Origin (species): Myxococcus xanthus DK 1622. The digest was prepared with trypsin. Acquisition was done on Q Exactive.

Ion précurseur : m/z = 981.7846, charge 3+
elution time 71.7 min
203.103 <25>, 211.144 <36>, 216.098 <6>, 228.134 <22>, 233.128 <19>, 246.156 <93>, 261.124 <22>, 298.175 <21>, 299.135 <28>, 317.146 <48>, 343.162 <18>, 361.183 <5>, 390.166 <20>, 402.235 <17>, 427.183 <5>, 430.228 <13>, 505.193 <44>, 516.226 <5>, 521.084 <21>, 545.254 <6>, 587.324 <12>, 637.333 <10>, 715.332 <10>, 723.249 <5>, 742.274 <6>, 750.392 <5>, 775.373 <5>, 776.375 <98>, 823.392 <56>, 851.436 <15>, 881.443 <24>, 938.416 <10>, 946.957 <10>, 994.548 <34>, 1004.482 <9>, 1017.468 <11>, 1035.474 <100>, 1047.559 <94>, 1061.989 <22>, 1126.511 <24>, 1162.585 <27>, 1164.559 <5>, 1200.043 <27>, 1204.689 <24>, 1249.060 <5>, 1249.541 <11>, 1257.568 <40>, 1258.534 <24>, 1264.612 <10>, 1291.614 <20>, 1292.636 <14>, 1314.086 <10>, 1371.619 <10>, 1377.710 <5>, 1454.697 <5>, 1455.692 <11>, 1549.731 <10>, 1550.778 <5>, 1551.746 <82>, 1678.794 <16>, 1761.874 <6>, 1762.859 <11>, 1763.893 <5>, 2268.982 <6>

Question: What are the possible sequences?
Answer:
- TTNIDFEDDTIEGDLTKPDGEYIDAR	almost certain

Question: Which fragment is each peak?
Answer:
- 246.156: y2
- 361.183: y3
- 637.333: y5
- 823.392: y7
- 938.416: y8
- 1035.474: y9
- 1264.612: y11
- 1377.710: y12
- 1549.731: y14
- 775.373: y14(2+)
- 1678.794: y15
- 946.957: y17(2+)
- 1004.482: y18(2+)
- 1061.989: y19(2+)
- 1126.511: y20(2+)
- 1200.043: y21(2+)
- 1257.568: y22(2+)
- 1314.086: y23(2+)
- 203.103: b2
- 317.146: b3
- 430.228: b4
- 545.254: b5
- 1017.468: y9-18
- 1249.060: y22-17(2+)
- 299.135: b3-18
- 402.235: a4
- 216.098: internal TN
- 228.134: internal NI
- 343.162: internal NID